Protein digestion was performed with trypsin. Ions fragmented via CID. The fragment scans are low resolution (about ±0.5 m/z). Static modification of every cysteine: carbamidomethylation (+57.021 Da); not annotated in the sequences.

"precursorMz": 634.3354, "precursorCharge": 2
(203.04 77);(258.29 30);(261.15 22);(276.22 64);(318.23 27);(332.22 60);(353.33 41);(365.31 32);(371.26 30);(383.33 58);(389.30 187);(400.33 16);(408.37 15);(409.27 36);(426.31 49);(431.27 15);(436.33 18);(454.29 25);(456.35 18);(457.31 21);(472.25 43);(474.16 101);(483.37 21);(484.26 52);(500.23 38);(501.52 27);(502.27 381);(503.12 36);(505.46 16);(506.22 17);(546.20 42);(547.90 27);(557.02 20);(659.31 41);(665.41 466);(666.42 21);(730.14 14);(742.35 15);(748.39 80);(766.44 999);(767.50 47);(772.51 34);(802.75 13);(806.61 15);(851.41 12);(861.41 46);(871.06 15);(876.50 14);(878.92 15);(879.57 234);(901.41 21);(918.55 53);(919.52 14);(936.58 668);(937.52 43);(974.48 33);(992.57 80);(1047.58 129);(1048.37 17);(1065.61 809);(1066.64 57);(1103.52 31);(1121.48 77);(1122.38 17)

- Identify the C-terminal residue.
  Residue: lysine (K).

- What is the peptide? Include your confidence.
  AMEGLTYLLEK, confident

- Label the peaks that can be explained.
  766.44 (y6) | 1065.61 (y9) | 936.58 (y8) | 665.41 (y5) | 502.27 (b5 or y4) | 879.57 (y7) | 389.30 (y3) | 1047.58 (y9-H2O) | 748.39 (b7-H2O) | 992.57 (b9) | 1121.48 (b10) | 203.04 (b2) | 276.22 (y2) | 332.22 (b3) | 1066.64 (y9 iso1) | 918.55 (y8-H2O) | 767.50 (y6 iso1) | 861.41 (b8-H2O) | 937.52 (y8 iso1) | 974.48 (b9-H2O) | 1103.52 (b10-H2O) | 666.42 (y5 iso1) | 1122.38 (b10 iso1)

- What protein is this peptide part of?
  diguanylate cyclase (B9G79_00860, A0A1Z3N416, Bdellovibrio bacteriovorus), residues 119 to 129.

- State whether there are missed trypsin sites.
  Zero.

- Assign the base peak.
  The peak at m/z 766.44 is y6: the last 6 residues (TYLLEK), charge 1+.